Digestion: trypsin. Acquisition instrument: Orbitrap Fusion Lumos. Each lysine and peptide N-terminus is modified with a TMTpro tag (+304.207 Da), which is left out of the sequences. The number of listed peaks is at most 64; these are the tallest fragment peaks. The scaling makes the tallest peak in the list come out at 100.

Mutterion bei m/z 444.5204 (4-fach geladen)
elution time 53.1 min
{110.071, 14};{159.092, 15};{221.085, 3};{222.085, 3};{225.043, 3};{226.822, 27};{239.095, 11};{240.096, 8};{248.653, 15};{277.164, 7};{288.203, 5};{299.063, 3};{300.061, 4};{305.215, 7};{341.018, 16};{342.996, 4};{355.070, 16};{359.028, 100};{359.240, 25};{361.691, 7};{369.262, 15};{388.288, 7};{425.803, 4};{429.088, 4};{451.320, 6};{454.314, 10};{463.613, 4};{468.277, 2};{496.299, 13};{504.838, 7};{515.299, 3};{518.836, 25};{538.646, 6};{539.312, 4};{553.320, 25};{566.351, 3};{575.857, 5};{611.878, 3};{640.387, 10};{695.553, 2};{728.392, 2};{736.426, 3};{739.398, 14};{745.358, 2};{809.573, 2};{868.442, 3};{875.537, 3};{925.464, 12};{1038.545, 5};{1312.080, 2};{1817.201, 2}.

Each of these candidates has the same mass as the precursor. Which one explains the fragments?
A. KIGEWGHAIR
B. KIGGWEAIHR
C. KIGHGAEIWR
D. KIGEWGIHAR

A
b and y ions matched to peaks: 16 for A, 10 for B, 6 for C and 14 for D.

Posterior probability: 99%
Fragment matches: 110.071 [immonium H]; 159.092 [immonium W]; 248.653 [y4 2+]; 277.164 [y5 2+]; 288.203 [y2]; 305.215 [intact tag]; 359.240 [y3]; 361.691 [y6-NH3 2+]; 369.262 [b1 2+]; 425.803 [b2 2+]; 454.314 [b3 2+]; 496.299 [y4]; 518.836 [b4 2+]; 553.320 [y5]; 611.878 [b5 2+]; 640.387 [b6 2+]; 739.398 [y6]; 868.442 [y7]; 925.464 [y8]; 1038.545 [y9]